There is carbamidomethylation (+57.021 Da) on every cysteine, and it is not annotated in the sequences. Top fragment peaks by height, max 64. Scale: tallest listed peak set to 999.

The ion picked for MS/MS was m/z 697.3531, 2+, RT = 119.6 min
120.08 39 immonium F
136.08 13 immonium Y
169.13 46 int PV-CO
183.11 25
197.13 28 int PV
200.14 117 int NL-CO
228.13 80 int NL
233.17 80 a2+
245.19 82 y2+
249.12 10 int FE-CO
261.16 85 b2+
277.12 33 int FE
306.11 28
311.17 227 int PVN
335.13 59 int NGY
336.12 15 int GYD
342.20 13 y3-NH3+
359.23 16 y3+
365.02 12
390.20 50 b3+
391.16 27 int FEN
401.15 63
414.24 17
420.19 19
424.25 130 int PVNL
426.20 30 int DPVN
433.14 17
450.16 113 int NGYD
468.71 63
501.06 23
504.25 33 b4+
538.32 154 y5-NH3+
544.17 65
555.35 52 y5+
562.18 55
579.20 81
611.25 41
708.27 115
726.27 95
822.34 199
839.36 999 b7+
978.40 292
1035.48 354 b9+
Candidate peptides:
- IFENGYDPVNLL (99%)
Modified residues: none; Cleavages seen: 6 of 11; Peptide ends: one end was not made by the enzyme; Order taken from the database: I1-F2, G5-D7, P8-V9

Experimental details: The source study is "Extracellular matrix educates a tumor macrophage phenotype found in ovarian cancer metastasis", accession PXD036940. Organism of origin: Homo sapiens. Sample details: clinical group: ovarian cancer metastasis; extract: ECM enrichment, urea solubilization, trypsin digest. The sample was digested using trypsin. The instrument in this experiment was Q Exactive.